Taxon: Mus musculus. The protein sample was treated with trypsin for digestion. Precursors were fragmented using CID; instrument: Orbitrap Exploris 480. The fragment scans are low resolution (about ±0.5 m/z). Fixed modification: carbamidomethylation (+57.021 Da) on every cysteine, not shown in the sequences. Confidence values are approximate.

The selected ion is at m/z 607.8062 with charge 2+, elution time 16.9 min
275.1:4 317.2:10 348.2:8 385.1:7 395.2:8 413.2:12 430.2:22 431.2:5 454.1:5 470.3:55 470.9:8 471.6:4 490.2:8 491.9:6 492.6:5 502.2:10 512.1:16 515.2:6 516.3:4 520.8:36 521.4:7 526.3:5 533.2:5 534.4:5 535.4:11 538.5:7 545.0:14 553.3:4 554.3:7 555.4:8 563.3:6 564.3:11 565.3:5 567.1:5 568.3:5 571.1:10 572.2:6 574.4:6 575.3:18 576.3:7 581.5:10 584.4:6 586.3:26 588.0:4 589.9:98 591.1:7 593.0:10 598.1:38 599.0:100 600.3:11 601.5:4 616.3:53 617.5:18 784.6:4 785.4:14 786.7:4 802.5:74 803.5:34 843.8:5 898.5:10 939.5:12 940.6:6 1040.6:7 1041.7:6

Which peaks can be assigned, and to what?
- 317.2: y3
- 385.1: a4
- 395.2: b4-18
- 413.2: b4
- 430.2: y4
- 431.2: y4 isotope
- 470.3: y7^2
- 520.8: y8^2 or b9^2
- 555.4: y9-18^2
- 564.3: y9^2
- 599.0: p-18^2
- 616.3: y5
- 617.5: y5 isotope
- 785.4: b6
- 802.5: y6
- 803.5: y6 isotope
- 898.5: b7
- 939.5: y7
- 940.6: y7 isotope

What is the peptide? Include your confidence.
SSTHWWLAAR
Certainty: 0.99
Also possible: none close